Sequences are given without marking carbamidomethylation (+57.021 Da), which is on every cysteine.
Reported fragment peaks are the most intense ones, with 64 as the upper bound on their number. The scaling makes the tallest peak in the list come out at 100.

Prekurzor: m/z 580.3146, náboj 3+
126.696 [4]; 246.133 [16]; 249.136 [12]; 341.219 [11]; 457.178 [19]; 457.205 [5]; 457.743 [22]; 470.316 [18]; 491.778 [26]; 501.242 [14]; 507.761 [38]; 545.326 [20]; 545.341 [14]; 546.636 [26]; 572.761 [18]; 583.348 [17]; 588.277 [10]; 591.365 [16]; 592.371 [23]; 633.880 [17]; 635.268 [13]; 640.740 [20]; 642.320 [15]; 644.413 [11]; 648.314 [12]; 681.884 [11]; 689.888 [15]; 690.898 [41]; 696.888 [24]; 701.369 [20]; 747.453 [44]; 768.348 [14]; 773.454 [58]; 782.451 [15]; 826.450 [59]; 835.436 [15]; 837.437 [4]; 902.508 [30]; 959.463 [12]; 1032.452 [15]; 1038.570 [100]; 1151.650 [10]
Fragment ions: 545.341 y5; 644.413 y6; 773.454 y7; 1038.570 y9; 1151.650 y10; 689.888 y12++; 826.450 y14++; 588.277 b5; 701.369 b6; 470.316 y4-H2O; 457.178 b4-H2O; 341.219 int INL
Peptide candidates:
  SCINLIHQEVGTVIR (almost certain)
Mods: only the fixed ones
Intensity explained: 38%
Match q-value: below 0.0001
Observed mass: 1737.922 Da

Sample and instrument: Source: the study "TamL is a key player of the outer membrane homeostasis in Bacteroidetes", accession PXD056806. Source organism: Flavobacterium johnsoniae. Experimental condition: medium: CYE medium. Proteolytic enzyme: trypsin. For these measurements the instrument was timsTOF Pro.